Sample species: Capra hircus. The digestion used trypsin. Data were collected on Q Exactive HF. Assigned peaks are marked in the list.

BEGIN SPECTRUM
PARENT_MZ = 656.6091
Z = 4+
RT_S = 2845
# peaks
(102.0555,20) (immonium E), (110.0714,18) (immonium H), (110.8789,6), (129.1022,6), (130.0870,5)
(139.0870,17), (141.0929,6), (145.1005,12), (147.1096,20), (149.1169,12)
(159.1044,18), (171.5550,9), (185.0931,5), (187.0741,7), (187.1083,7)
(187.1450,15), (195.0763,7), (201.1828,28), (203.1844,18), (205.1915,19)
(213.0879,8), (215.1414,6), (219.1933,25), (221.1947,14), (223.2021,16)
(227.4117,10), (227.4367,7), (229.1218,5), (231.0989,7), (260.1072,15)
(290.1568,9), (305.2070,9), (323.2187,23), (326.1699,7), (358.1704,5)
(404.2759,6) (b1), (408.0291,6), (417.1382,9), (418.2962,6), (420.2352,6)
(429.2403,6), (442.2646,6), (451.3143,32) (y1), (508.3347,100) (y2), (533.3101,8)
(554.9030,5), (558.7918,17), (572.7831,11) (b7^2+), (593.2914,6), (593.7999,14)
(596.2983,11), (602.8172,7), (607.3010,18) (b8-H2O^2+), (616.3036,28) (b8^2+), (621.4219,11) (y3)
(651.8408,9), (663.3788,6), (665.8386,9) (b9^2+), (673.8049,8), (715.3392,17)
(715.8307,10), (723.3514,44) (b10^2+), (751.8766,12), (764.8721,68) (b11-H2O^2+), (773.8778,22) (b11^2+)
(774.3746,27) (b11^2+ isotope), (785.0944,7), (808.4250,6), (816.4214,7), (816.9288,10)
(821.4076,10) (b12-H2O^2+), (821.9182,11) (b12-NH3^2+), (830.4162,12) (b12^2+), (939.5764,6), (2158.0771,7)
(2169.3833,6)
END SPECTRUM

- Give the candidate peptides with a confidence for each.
  (itraq8)-VC(cam)INSEHSVDTLLETLGK(itraq8), 99%

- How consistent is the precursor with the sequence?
  The expected m/z is 656.6110, making the error -2.9 ppm.

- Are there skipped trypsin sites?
  None were missed.

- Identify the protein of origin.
  Copper transport protein ATOX1 (A0A452E8H3), residues 41 to 58.

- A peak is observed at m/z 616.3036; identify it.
  The annotation at m/z 616.3036 is b8^2+, which stands for the first 8 residues (VCINSEHS), charge 2+.